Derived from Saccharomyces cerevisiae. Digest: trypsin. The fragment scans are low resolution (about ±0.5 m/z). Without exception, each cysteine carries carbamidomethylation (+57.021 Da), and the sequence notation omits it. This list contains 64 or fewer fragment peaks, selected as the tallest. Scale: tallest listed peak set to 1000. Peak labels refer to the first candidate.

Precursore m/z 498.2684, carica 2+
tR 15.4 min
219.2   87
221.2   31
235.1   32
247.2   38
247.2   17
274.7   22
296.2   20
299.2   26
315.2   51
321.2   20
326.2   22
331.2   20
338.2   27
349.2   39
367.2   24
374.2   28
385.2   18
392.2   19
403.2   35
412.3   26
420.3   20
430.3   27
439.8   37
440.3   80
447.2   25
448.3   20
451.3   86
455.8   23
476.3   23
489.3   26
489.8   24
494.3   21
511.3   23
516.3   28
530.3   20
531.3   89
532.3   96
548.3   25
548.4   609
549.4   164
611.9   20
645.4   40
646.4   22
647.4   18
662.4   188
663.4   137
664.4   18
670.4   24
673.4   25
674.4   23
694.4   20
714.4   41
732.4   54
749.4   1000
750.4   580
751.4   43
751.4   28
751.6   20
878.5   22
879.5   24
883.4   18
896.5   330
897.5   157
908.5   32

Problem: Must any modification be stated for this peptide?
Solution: No reportable modification.

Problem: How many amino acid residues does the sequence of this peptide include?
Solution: Residue count: 8.

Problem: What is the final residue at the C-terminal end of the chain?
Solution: R, that is, arginine.

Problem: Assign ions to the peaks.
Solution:
  338.2 y2 +YR
  451.3 y3 +L
  548.4 y4 +P
  274.7 y4^2
  662.4 y5 +N
  749.4 y6 +S
  896.5 y7 +F
  247.2 b2 +VF
  448.3 b4 +SN
  530.3 y4-H2O
  531.3 y4-NH3
  645.4 y5-NH3
  732.4 y6-NH3
  878.5 y7-H2O
  879.5 y7-NH3
  430.3 b4-H2O
  219.2 a2
  420.3 a4
  489.3 parent-H2O^2
  549.4 y4 M+1
  646.4 y5-NH3 M+1
  750.4 y6 M+1
  897.5 y7 M+1

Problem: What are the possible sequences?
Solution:
  VFSNPLYR, 0.99